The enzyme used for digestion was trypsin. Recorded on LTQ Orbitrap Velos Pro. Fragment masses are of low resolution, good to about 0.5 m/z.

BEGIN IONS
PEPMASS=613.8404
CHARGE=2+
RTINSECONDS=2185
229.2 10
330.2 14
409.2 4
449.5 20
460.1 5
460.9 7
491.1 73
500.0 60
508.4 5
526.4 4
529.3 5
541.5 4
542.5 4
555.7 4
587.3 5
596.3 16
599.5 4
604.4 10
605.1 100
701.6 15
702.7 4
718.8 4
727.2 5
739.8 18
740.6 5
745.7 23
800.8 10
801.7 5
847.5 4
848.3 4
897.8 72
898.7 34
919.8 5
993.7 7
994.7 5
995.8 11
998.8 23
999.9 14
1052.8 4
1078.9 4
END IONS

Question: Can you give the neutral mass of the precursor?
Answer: M = (m/z − 1.00728) × 2 = 1225.666 Da.

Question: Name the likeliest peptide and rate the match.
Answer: VETPVGDALLGR
Probability correct: 99%

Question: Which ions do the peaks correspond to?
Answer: 605.1 [parent-H2O++], 491.1 [y10-H2O++], 897.8 [y9], 500.0 [y10++], 898.7 [y9 isotope], 998.8 [y10], 449.5 [y9++], 701.6 [y7], 999.9 [y10 isotope], 330.2 [b3], 995.8 [b10], 800.8 [y8], 229.2 [b2], 801.7 [y8 isotope], 508.4 [b5-H2O], 526.4 [b5], 409.2 [b4-H2O], 1052.8 [b11], 702.7 [y7 isotope]

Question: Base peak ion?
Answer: For m/z 605.1, the assignment is parent-H2O++: the whole peptide after loss of water.

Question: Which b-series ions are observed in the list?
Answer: b2, b3, b5, b10 and b11.